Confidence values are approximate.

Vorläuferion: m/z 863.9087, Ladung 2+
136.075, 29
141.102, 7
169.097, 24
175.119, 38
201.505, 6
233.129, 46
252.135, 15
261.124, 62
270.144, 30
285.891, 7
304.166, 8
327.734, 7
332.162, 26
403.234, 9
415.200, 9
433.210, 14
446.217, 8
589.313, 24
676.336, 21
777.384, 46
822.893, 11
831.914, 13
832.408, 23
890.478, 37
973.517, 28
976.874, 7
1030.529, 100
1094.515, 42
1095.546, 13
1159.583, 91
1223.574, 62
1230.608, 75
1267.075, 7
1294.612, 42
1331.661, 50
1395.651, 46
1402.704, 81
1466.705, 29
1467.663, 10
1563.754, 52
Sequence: YPATAEGM[Oxidation]ITSWVER
Reliability: 0.99
Molecular formula: C76H115N19O25S
Calculated monoisotopic mass: 1725.8032 Da
Precursor error: -0.2 ppm
Explained intensity: 94%
Cleavages seen: 13 of 14
Protein match: Dipeptidyl peptidase 3 (LOC113495042, A0A7E5VMK3)
Taxon: Trichoplusia ni
Precursor neutral mass: 1725.803 Da
Order not shown by the fragments: G7-M8
Peaks accounted for:
136.075  imm(Y)
141.102  int PA-28
169.097  int PA
175.119  y(1)
233.129  a(2)
252.135  int PAT-18
261.124  b(2)
270.144  int PAT
304.166  y(2)
332.162  b(3)
403.234  y(3)
415.200  b(4)-18
433.210  b(4)
589.313  y(4)
676.336  y(5)
777.384  y(6)
831.914  precursor-64^2
832.408  precursor-64^2 iso1
890.478  y(7)
973.517  y(8)-64
1030.529  y(9)-64
1094.515  y(9)
1159.583  y(10)-64
1223.574  y(10)
1230.608  y(11)-64
1294.612  y(11)
1331.661  y(12)-64
1395.651  y(12)
1402.704  y(13)-64
1466.705  y(13)
1563.754  y(14)

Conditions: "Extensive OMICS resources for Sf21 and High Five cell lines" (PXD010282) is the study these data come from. Organisms in this study: Spodoptera frugiperda and Trichoplusia ni. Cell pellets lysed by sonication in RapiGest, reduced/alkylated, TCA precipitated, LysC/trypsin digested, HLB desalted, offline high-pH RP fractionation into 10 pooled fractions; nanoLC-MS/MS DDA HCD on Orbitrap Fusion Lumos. The sample was digested using trypsin. Fragment peaks have been charge-reduced to 1+ wherever their charge could be determined.